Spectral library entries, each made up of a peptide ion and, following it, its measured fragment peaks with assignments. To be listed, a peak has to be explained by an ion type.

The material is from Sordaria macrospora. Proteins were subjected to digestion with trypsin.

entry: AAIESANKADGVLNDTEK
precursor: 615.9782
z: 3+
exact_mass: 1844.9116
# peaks
(129.102 37%) "y1-H2O"
(130.086 9%) "y1-NH3"
(143.082 28%) "b2"
(147.113 17%) "y1"
(157.133 16%) "internal AI-CO"
(185.127 9%) "internal AI"
(215.139 31%) "internal IE-CO"
(230.077 4%) "internal ND"
(243.133 36%) "internal IE"
(256.165 27%) "b3"
(258.144 8%) "y2-H2O"
(272.124 5%) "internal DGV"
(276.155 9%) "y2"
(377.202 31%) "y3"
(385.210 7%) "b4"
(401.210 4%) "internal SANK"
(492.230 15%) "y4"
(595.304 11%) "y11 2+"
(606.271 45%) "y5"
(652.325 9%) "y12 2+"
(719.354 86%) "y6"
(731.361 61%) "y14 2+"
(795.882 56%) "y15 2+"
(818.417 9%) "y7"
(852.426 21%) "y16 2+"
(875.442 67%) "y8"
(972.461 4%) "y9-H2O"
(990.472 65%) "y9"
(1028.498 19%) "b11"
(1043.492 8%) "y10-H2O"
(1061.510 100%) "y10"
(1189.609 17%) "y11"
(1572.751 76%) "y15-H2O"
END
Chance of being right: 0.99